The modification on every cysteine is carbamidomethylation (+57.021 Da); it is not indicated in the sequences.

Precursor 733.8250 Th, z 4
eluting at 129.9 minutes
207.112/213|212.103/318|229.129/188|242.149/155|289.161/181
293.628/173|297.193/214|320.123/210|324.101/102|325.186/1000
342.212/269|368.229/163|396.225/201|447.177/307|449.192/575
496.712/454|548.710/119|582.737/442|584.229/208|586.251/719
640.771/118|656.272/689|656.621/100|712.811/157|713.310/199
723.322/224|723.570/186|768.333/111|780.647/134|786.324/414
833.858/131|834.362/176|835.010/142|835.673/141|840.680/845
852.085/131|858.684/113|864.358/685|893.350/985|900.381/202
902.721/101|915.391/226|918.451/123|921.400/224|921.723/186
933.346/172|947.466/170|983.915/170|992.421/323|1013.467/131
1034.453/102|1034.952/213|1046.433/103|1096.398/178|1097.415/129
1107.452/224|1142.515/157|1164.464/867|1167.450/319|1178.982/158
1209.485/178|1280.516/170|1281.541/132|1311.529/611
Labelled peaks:
mz,ion
212.103,b2-NH3
229.129,b2
242.149,int. QL
289.161,y2
293.628,y4^2+
320.123,int. FGD
324.101,int. YC
325.186,b3-NH3
342.212,b3
396.225,b4-NH3
447.177,y6^2+
449.192,y3
496.712,y7^2+
582.737,y9^2+
586.251,y4
656.272,y10^2+
712.811,y11^2+
713.310,y11^2+ iso1
768.333,y12-NH3^2+
786.324,y18^3+
833.858,y13^2+
834.362,y13^2+ iso1
840.680,y19^3+
864.358,y20^3+
893.350,y6
915.391,y14^2+
983.915,y15^2+
992.421,y7
1034.453,y16^2+
1034.952,y16^2+ iso1
1107.452,y8
1164.464,y9
1178.982,y18^2+
1311.529,y10
Peptide: (carb)-KGLAYCETHYNQLFGDVCFHCNR (secure, 99%)
Calculated monoisotopic mass: 2931.2639 Da
Precursor error: +2.4 ppm
Intensity explained: 72%
Neutral mass: 2931.271 Da
Order taken from the database: K1-G2, C6-E7, N11-Q12, C18-F19, N22-R23

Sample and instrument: Species sampled: Homo sapiens. Experimental condition: strain: LoVo. Protease used: trypsin. Method used for fragmentation: HCD.